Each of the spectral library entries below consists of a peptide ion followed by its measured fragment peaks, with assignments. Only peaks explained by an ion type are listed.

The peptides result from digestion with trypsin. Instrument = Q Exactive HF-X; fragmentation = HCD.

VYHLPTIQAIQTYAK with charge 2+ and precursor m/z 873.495
110.073	22	imm. H
129.104	4	y_1-H2O+
136.078	5	imm. Y
147.115	5	y_1+
218.153	4	y_2+
223.158	12	internal HL-CO
242.153	3	internal IQ
251.153	21	internal HL
301.133	3	internal YH
381.218	2	y_3+
382.189	5	b_3-H2O+
400.203	100	b_3+
414.218	4	internal YHL
440.255	2	internal PTIQ
482.269	4	y_4+
485.293	10	a_4+
511.294	4	internal PTIQA
513.288	29	b_4+
593.306	2	y_5-NH3+
610.328	6	y_5+
624.382	4	internal PTIQAI
723.414	3	y_6+
742.428	5	y_13++
742.928	6	y_13++ iso1
794.453	3	y_7+
922.509	3	y_8+
1136.662	3	b_10+
1215.695	3	y_11-H2O+
1216.691	3	y_11-H2O+ iso1
1233.699	62	y_11+
1346.786	8	y_12+
Chance of being right: 0.99

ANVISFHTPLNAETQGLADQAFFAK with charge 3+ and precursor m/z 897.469
101.073	20	imm. Q
120.082	12	imm. F
129.104	11	y_1-H2O+
130.088	10	y_1-NH3+
147.115	25	y_1+
169.063	10	b_2-NH3+
186.090	87	b_2+
200.141	7	y_2-H2O+
201.090	8	internal AE
214.121	8	internal NV
218.153	27	y_2+
230.116	18	internal TQ
257.164	8	a_3+
285.160	67	b_3+
287.138	14	internal TQG
315.133	12	internal NAE
365.223	46	y_3+
398.245	11	b_4+
473.218	10	internal SFHT
512.294	29	y_4+
583.334	17	y_5+
589.314	12	b_11-NH3++
597.822	11	b_11++
633.344	18	b_12++
694.363	9	y_6-NH3+
697.862	7	b_13++
711.391	22	y_6+
739.882	7	b_14-NH3++
748.390	11	b_14++
769.408	9	b_7+
826.419	48	y_7+
831.929	9	b_16-H2O++
832.418	14	b_16-NH3++
840.932	25	b_16++
870.459	30	b_8+
1010.543	29	y_9+
1067.565	100	y_10+
1080.593	22	b_10+
1177.615	8	b_11-NH3+
1178.600	17	y_11-NH3+
1194.635	24	b_11+
1195.630	28	y_11+
1265.682	15	b_12+
1296.673	26	y_12+
1394.723	22	b_13+
1425.720	7	y_13+
Chance of being right: 0.99